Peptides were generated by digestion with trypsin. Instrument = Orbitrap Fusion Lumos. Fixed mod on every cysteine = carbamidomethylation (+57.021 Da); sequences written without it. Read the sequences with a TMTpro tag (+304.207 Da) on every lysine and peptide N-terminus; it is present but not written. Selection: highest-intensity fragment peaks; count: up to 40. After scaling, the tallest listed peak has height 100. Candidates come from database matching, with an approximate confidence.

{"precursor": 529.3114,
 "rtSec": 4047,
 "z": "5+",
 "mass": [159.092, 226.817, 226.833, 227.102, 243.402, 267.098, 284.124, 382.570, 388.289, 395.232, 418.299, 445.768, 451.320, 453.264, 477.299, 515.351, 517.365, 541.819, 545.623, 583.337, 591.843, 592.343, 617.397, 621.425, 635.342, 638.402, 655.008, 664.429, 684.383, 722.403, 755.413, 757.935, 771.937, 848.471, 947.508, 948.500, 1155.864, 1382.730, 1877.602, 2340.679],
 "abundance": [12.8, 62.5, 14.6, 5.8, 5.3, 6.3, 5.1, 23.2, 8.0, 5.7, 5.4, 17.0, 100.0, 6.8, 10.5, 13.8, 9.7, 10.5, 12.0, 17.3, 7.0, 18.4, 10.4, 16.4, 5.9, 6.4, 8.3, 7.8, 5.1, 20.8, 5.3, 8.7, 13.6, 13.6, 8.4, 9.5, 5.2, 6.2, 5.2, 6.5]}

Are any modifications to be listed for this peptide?
No reportable modification.

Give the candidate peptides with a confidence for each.
TDKETPYVPIPEGGVK (confidence 0.99)

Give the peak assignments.
PEG internal at 284.124 | y6++ at 445.768 | y1 at 451.320 | b3++ at 477.299 | b4++ at 541.819 | b5-H2O++ at 583.337 | b5++ at 592.343 | y4 at 664.429 | b7++ at 722.403 | b8++ at 771.937

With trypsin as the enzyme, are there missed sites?
After K3; 1 in total.

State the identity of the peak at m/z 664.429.
At m/z 664.429 the ion is y4, which denotes the last 4 residues (GGVK), charge 1+.